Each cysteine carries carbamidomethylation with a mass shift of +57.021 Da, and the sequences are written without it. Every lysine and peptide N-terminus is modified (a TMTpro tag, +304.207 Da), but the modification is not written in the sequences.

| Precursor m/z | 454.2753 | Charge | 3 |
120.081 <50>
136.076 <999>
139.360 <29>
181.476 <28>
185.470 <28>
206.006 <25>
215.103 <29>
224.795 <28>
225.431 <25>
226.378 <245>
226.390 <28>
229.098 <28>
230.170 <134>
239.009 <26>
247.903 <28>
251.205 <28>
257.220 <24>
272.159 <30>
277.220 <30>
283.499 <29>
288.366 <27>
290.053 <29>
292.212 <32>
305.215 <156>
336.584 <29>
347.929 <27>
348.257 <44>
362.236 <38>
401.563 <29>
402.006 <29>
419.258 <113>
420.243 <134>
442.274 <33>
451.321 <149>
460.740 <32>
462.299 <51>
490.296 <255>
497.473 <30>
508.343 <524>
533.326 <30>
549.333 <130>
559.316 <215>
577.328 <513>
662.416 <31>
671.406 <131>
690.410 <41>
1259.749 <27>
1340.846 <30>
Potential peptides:
- GGASIYGK, confident
Chemical formula: C49[13C]14H103N11[15N]4O17
Theoretical neutral mass: 1359.8007 Da
Precursor mass error: +2.4 ppm
Source protein: Peptidyl-prolyl cis-trans isomerase (Ppil1, Q4KLI4)
Residues: 73-80
Taxon: Rattus norvegicus
Peak annotations:
ion	m/z
y1	451.321
y2	508.343
y3	671.406
b1	362.236
b2	419.258
b3	490.296
b4	577.328
b5	690.410
b4-18	559.316
a3	462.299
a4	549.333
a5	662.416
int(ASI)	272.159
imm(Y)	136.076
whole tag	305.215

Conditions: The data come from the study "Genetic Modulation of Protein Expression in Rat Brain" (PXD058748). Biological source: Rattus norvegicus. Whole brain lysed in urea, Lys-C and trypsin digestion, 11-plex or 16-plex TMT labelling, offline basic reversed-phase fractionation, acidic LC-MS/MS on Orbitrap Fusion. Recorded for this sample: material: whole brain. Peptides were generated by digestion with trypsin. Recorded with HCD fragmentation (instrument: Orbitrap Fusion).